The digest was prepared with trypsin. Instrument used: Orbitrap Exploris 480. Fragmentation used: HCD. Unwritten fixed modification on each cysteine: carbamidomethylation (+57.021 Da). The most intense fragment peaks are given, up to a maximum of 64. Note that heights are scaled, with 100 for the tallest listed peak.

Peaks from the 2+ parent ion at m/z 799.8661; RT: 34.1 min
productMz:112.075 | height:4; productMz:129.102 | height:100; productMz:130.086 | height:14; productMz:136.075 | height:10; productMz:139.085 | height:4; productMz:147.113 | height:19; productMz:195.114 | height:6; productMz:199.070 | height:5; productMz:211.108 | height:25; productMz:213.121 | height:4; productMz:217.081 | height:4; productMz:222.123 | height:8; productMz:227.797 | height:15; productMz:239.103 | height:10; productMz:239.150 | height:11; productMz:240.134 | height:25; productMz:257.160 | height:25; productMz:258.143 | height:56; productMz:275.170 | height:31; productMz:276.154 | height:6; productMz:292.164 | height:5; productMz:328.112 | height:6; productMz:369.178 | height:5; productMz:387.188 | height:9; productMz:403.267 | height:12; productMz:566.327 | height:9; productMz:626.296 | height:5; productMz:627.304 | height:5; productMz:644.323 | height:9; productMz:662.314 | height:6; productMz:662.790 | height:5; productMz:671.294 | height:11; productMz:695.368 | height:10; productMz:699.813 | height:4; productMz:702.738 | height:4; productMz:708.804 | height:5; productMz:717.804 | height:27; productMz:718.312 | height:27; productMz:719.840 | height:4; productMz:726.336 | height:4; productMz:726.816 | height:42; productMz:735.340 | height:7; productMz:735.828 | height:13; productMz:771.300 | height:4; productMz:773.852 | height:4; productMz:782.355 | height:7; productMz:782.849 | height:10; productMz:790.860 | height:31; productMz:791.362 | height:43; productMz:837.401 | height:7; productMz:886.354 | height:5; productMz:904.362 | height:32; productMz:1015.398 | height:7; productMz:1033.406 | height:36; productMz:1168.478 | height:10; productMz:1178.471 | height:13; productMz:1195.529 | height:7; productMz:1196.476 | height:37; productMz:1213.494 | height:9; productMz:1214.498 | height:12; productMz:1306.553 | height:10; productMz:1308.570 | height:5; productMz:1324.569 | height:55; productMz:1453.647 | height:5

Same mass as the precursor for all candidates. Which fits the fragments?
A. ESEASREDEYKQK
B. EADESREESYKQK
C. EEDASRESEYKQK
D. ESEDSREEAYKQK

A: ESEASREDEYKQK. Number of matched b and y ions: 14 for A, 10 for B, 12 for C and 12 for D.

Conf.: 0.99
Fragment matches:
m/z 129.102: y(1)-H2O+
m/z 130.086: y(1)-NH3+
m/z 136.075: immonium Y
m/z 147.113: y(1)+
m/z 199.070: b(2)-H2O+
m/z 217.081: b(2)+
m/z 257.160: y(2)-H2O+
m/z 258.143: y(2)-NH3+
m/z 275.170: y(2)+
m/z 292.164: int YK
m/z 328.112: b(3)-H2O+
m/z 403.267: y(3)+
m/z 566.327: y(4)+
m/z 627.304: y(10)++
m/z 662.790: b(11)++
m/z 695.368: y(5)+
m/z 717.804: b(12)-H2O++
m/z 718.312: b(12)-NH3++
m/z 726.336: y(12)-H2O++
m/z 726.816: b(12)++
m/z 735.340: y(12)++
m/z 790.860: precursor-H2O++
m/z 791.362: precursor-NH3++
m/z 886.354: b(8)-H2O+
m/z 904.362: b(8)+
m/z 1015.398: b(9)-H2O+
m/z 1033.406: b(9)+
m/z 1168.478: a(10)+
m/z 1178.471: b(10)-H2O+
m/z 1196.476: b(10)+
m/z 1306.553: b(11)-H2O+
m/z 1324.569: b(11)+